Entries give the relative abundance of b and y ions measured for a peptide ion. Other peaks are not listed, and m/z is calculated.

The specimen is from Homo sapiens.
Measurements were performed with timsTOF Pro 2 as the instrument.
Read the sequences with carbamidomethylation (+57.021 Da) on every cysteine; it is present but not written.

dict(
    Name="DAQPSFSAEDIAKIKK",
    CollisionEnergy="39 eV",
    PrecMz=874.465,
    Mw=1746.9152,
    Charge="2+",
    productMz=np.array([275.208,516.387,700.508,1015.615,1102.647,1249.715,1433.800,1473.722]),
    h=np.array([999,561,256,406,545,599,299,48]),
    ann=["y2","y4","y6","y9","y10","y11","y13","b14"]
)

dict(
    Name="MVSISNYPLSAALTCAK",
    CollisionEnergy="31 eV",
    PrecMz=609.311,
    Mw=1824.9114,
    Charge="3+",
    productMz=np.array([318.148,378.181,431.232,479.228,516.281,518.264,592.312,597.813,632.307,663.349,698.350,734.387,795.371,821.419,892.423,934.503,1005.507,1031.555,1163.577]),
    h=np.array([67,310,179,371,397,285,86,234,166,535,659,243,307,999,64,205,170,461,243]),
    ann=["b3","y3","b4","y4","y10^2","b5","y5","y11^2","b6","y6","y13^2","y7","b7","y8","b8","y9","b9","y10","b11"]
)

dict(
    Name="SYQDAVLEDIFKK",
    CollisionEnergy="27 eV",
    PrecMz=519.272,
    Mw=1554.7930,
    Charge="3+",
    productMz=np.array([251.103,275.208,422.276,446.761,494.188,535.360,565.225,589.327,650.387,653.356,664.294,777.378,779.430,892.514,991.582,1062.619,1177.646]),
    h=np.array([337,629,471,864,466,298,600,999,623,645,399,399,393,842,270,370,623]),
    ann=["b2","y2","y3","y7^2","b4","y4","b5","y10^2","y5","y11^2","b6","b7","y6","y7","y8","y9","y10"]
)

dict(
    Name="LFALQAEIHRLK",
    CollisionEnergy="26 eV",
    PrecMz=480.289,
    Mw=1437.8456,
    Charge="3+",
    productMz=np.array([416.298,497.793,553.357,554.335,573.340,589.854,663.388,666.441,773.419,795.484,866.521,994.579]),
    h=np.array([343,444,521,999,227,251,521,222,483,405,236,386]),
    ann=["y3","y8^2","y4","y9^2","b5","y10^2","y11^2","y5","b7","y6","y7","y8"]
)

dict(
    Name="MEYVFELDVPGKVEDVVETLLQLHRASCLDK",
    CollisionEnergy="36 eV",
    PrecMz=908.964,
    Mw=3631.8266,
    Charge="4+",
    productMz=np.array([261.090,424.154,523.222,670.291,704.844,777.925,842.446,891.980,912.417,941.514,999.028,1027.444]),
    h=np.array([934,999,739,503,837,569,812,601,755,520,479,406]),
    ann=["b2","b3","b4","b5","b12^2","y13^2","y14^2","y15^2","b7","y16^2","y17^2","b8"]
)

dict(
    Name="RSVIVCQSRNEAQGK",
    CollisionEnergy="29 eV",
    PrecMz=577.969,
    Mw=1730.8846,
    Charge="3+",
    productMz=np.array([403.230,456.293,555.361,665.338,700.857,715.392,764.886,793.397]),
    h=np.array([924,473,473,999,586,428,270,458]),
    ann=["y4","b4","b5","b11^2","b12^2","b6","b13^2","b14^2"]
)

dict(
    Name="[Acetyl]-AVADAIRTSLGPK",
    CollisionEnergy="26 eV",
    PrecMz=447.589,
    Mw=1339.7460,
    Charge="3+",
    productMz=np.array([244.166,301.187,370.208,379.730,414.271,436.272,471.790,501.303,529.304,564.822,602.351,614.356,758.452,871.536,942.573,1057.600,1128.637]),
    h=np.array([101,105,80,87,98,21,92,108,188,999,89,120,47,60,51,44,65]),
    ann=["y2","y3","b7^2","y7^2","y4","y8^2","y9^2","y5","y10^2","y11^2","y6","y12^2","y7","y8","y9","y10","y11"]
)

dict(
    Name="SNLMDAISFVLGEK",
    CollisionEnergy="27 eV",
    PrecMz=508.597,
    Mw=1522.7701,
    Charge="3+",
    productMz=np.array([446.261,545.329,561.234,632.271,692.398,745.355,779.430,892.514]),
    h=np.array([478,486,999,877,564,660,756,78]),
    ann=["y4","y5","b5","b6","y6","b7","y7","y8"]
)